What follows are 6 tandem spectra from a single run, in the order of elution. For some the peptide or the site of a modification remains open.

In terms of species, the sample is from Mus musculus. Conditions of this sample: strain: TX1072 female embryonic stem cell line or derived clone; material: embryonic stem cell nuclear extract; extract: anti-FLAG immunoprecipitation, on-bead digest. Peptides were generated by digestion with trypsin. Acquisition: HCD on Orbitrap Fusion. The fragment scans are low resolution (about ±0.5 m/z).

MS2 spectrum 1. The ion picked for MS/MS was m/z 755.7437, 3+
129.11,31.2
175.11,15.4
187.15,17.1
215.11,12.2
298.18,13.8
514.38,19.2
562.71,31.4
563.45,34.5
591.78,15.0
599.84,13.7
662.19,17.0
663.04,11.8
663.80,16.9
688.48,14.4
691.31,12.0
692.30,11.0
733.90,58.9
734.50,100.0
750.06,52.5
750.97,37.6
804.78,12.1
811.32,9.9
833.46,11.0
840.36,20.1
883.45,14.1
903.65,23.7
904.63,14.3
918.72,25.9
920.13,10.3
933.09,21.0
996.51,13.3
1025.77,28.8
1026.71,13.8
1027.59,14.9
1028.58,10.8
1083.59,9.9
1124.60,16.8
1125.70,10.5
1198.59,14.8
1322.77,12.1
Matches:
1. LTTLANGEAAPTPPPDSEVKKK picked at isotope +1, 85%
Chemical formula: C99H166N26O34
Share of listed intensity explained: 36%
Bond coverage: 7 of 21
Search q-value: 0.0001
Fragment assignments:
- y7, 833.46
- y9, 1027.59
- y9^2+, 514.38
- y10, 1124.60
- y10^2+, 562.71
- y12, 1322.77
- y12^2+, 662.19
- y17^2+, 883.45
- y18^2+, 918.72
- y20^2+, 1025.77
- b2, 215.11
- y1-18, 129.11
- y13-18^2+, 688.48
- b3-18, 298.18
- a2, 187.15
- y9 isotope, 1028.58
- y10 isotope, 1125.70

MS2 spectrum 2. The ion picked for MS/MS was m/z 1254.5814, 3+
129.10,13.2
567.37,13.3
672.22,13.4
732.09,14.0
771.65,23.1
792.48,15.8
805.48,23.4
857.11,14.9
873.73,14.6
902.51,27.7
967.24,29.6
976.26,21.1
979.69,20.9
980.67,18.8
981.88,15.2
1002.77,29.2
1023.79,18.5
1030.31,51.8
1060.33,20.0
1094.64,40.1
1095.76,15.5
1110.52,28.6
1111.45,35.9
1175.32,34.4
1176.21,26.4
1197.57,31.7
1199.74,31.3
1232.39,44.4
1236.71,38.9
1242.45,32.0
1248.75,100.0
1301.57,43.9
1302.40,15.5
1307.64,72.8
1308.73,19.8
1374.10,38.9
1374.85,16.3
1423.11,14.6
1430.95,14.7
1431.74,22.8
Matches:
1. LGAGEEDEVNGNLLETDAEGHSEATKGNLNQQYEK picked at isotope +2, 65%
2. LGAGEEDEVN(deam)GNLLETDAEGHSEATKGNLNQQYEK picked at isotope +1, 10%
Fragment assignments, assuming the first:
- y4, 567.37
- y14^2+, 805.48
- y16^2+, 902.51
- y17^2+, 967.24
- y18^2+, 1002.77
- y19^2+, 1060.33
- y21^2+, 1175.32
- y25^2+, 1374.10
- y26^2+, 1430.95
- y28^3+, 1030.31
- y33^3+, 1197.57
- b7, 672.22
- y1-18, 129.10
- y6-17, 792.48
- y20^2+ or b22-18^2+, 1110.52

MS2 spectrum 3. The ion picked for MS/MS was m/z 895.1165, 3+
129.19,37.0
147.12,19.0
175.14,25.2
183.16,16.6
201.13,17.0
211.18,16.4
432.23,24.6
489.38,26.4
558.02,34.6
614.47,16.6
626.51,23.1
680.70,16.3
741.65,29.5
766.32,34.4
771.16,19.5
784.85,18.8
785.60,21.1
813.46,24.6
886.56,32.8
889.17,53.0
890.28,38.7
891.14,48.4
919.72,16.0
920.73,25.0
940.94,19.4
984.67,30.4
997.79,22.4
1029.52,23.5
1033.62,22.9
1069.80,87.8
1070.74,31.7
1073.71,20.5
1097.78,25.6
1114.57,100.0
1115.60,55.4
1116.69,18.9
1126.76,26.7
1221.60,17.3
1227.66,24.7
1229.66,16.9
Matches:
1. ACEQIGLKEAQLFHPGDLQDLSNR picked at isotope +1, 90%
Chemical formula: C115H184N34O38S
Share of listed intensity explained: 48%
Bond coverage: 8 of 23
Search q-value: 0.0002
Fragment assignments:
- y4, 489.38
- y10, 1114.57
- y10^2+, 558.02
- y11^2+, 626.51
- y16^2+, 920.73
- y17^2+, 984.67
- y19^2+, 1069.80
- b4, 432.23
- b14^2+, 784.85
- b17^2+, 919.72
- b20^2+, 1097.78
- a2, 147.12
- y1 or b2, 175.14
- p-18^3+, 889.17
- y10 isotope, 1115.60

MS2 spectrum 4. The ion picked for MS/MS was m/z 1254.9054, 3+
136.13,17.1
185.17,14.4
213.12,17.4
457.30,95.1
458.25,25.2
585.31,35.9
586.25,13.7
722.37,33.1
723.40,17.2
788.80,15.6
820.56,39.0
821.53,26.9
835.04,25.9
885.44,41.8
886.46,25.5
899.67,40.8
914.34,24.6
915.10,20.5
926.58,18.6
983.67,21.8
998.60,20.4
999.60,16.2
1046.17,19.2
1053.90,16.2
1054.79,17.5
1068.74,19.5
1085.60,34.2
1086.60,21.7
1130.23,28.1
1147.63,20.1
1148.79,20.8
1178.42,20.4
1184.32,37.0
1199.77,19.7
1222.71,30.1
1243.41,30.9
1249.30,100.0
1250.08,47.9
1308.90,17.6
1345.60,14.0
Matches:
1. VLYNANKNDDYDNEEILTYEEMSLYHQPANR picked at isotope +1, 70%
2. VLYNANKNDDYDN(deam)EEILTYEEMSLYHQPANR, 10%
Fragment assignments, assuming the first:
- y4, 457.30
- y5, 585.31
- y6, 722.37
- y7, 885.44
- y8, 998.60
- y9, 1085.60
- y11, 1345.60
- y15^2+, 926.58
- y29^3+, 1184.32
- b2, 213.12
- b10, 1147.63
- b14^2+, 835.04
- b15^2+, 899.67
- a2, 185.17
- Y immonium, 136.13
- y4 isotope, 458.25
- y5 isotope, 586.25
- y6 isotope, 723.40
- y7 isotope, 886.46
- y8 isotope, 999.60
- y9 isotope, 1086.60

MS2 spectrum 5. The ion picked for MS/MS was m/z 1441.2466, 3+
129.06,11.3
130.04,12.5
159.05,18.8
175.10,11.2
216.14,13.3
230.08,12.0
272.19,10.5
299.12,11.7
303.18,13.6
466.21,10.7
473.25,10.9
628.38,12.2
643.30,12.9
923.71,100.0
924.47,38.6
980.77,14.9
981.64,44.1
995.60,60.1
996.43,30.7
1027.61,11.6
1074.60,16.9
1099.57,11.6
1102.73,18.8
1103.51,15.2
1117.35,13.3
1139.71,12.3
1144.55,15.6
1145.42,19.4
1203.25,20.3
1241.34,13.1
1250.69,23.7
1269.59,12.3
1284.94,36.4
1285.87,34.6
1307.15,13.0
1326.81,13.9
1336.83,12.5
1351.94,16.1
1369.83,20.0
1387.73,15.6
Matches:
1. WEGGDSNSDDYDLESDMSNGWDPNEMFKFNEENYGVK picked at isotope +1, 45%
2. WEGGDSNSDDYDLESDMSN(deam)GWDPNEMFKFNEENYGVK, 10%
Fragment assignments, assuming the first:
- y3, 303.18
- y4, 466.21
- y9, 1099.57
- y15^2+, 923.71
- y18^2+, 1102.73
- y20^2+, 1203.25
- y23^2+, 1369.83
- y1-18, 129.06
- y1-17, 130.04
- W immonium, 159.05

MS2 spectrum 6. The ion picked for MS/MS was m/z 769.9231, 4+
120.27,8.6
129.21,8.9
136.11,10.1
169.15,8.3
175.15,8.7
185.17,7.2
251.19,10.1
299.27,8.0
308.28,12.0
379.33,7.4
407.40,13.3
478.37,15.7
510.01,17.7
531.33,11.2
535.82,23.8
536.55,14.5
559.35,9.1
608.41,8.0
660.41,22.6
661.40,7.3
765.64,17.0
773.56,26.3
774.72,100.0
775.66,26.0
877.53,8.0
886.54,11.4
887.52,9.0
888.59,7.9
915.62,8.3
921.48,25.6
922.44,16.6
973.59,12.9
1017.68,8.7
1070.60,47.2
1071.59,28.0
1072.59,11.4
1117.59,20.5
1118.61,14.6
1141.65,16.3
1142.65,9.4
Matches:
1. LHPAVQDGCPVLGQLPPLVAPSLLEQEVR picked at isotope +1, 90%
Chemical formula: C138H227N37O40S
Share of listed intensity explained: 67%
Bond coverage: 13 of 28
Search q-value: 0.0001
Fragment assignments:
- y1, 175.15
- y4, 531.33
- y5, 660.41
- y6, 773.56
- y7, 886.54
- y8, 973.59
- y9, 1070.60
- y9^2+, 535.82
- y10, 1141.65
- y14^2+, 774.72
- b2, 251.19
- b9, 921.48
- b10^2+, 510.01
- b11, 1117.59
- b11^2+, 559.35
- y5 isotope, 661.40
- b9 isotope, 922.44
- y9 isotope, 1071.59
- b11 isotope, 1118.61
- y10 isotope, 1142.65